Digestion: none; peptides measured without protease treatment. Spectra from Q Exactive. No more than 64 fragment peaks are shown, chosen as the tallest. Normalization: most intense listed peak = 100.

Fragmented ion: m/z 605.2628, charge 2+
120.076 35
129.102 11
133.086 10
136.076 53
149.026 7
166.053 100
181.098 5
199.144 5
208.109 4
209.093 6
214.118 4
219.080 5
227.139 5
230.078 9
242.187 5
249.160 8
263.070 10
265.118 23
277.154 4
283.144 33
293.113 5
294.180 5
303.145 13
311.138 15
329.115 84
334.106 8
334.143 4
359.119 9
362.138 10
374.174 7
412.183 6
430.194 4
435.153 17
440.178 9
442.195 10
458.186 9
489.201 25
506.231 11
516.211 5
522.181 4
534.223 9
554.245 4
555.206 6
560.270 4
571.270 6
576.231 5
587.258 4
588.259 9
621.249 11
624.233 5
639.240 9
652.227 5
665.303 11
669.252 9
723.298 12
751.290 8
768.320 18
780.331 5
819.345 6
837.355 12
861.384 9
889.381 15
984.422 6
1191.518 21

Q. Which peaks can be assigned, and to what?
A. 166.053 (y1 +M(ox)), 329.115 (y2 +Y), 442.195 (y3 +L), 311.138 (b2 +FY), 440.178 (b3 +E), 555.206 (b4 +D), 669.252 (b5 +N), 768.320 (b6 +V), 265.118 (y2-CH4SO), 652.227 (b5-NH3), 751.290 (b6-NH3), 283.144 (a2), 412.183 (a3), 214.118 (internal NV), 230.078 (internal DN), 249.160 (internal LY-CO), 277.154 (internal LY), 293.113 (internal YE), 359.119 (internal EDN), 458.186 (internal EDNV), 522.181 (internal YEDN), 136.076 (imm Y)

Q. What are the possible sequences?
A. FYEDNVLYM(ox) [99%]

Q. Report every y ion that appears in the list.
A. y1, y2 and y3.

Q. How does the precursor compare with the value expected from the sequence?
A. With a calculated m/z of 605.2603, the error comes to +4.2 ppm.

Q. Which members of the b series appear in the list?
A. b2, b3, b4, b5 and b6.